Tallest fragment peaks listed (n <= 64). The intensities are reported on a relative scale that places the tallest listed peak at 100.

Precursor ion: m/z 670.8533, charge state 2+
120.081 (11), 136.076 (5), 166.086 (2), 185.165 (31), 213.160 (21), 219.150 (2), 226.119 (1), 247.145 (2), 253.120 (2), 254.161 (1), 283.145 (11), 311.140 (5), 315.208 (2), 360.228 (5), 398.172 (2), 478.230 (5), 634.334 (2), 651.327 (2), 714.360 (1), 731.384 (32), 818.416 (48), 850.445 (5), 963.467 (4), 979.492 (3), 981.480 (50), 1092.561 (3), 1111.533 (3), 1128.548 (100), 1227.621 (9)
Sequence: IVFYSPRPQSF - 0.99
Modifications: none
Formula: C65H93N15O16
Calculated mass: 1339.6925 Da
Matched intensity: 95%
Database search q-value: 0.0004
Observed mass: 1339.692 Da
Order taken from the database: P8-Q9
Fragment assignments:
120.081 11 F immonium
136.076 5 Y immonium
166.086 2 y1
185.165 31 a2
213.160 21 b2
219.150 2 internal-VF-CO
226.119 1 internal-PQ
247.145 2 internal-VF
253.120 2 y2
254.161 1 internal-PR
283.145 11 internal-FY-CO
311.140 5 internal-FY
315.208 2 ?
360.228 5 b3
398.172 2 internal-FYS
478.230 5 y4
634.334 2 y5
651.327 2 ?
714.360 1 y6-NH3
731.384 32 y6
818.416 48 y7
850.445 5 ?
963.467 4 y8-H2O
979.492 3 ?
981.480 50 y8
1092.561 3 ?
1111.533 3 ?
1128.548 100 y9
1227.621 9 y10

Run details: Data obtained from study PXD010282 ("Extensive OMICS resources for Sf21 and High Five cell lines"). The study's record names Spodoptera frugiperda and Trichoplusia ni. The protease used was trypsin. The software merged each recognised isotope cluster into one peak at charge 1.